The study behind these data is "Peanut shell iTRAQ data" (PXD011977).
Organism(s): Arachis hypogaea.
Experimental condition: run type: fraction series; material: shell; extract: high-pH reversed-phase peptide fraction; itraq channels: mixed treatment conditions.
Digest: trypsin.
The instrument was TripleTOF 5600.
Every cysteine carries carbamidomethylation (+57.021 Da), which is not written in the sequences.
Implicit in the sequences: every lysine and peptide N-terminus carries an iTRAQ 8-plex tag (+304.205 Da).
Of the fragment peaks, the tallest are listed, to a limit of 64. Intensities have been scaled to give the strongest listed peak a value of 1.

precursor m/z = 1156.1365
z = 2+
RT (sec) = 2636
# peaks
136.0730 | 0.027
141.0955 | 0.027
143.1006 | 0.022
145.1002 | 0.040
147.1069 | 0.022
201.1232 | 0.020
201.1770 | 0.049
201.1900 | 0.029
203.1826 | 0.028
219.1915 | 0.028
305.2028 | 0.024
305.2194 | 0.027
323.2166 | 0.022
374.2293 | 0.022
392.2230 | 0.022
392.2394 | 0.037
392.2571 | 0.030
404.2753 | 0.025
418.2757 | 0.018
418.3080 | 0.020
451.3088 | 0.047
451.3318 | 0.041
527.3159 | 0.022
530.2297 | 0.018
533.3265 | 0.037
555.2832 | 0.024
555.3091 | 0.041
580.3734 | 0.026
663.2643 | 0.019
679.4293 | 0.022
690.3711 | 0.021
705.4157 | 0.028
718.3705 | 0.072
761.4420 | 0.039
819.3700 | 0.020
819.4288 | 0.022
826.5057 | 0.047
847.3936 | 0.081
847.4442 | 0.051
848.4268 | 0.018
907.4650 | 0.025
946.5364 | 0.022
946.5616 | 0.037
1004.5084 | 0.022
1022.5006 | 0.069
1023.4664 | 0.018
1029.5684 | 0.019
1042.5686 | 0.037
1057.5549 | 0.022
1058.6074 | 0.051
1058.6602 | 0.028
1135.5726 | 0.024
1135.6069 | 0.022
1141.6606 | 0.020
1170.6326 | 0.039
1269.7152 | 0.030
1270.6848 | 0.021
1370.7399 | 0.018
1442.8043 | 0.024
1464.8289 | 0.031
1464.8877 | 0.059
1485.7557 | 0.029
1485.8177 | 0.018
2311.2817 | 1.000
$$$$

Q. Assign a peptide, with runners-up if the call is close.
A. SYYEPILVTDFVEK [secure, 99%]

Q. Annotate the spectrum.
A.
ion	m/z
precursor	2311.2817
b3	718.3705
y10	1464.8877
y4	826.5057
b2	555.3091
b7	1170.6326
y6	1042.5686
b1	392.2394
b8	1269.7152
b10	1485.7557
imm Y	136.0730
a2	527.3159
y3	679.4293
b6	1057.5549
a3	690.3711
y7	1141.6606
b9	1370.7399

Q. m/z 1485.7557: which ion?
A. m/z 1485.7557 is labelled b10, which refers to the first 10 residues (SYYEPILVTD), charge 1+.

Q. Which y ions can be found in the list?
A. y3, y4, y6, y7 and y10.

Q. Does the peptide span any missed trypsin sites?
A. None.

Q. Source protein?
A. Protein argonaute (Ahy_A03g016983, A0A445E4X2), residues 318 to 331.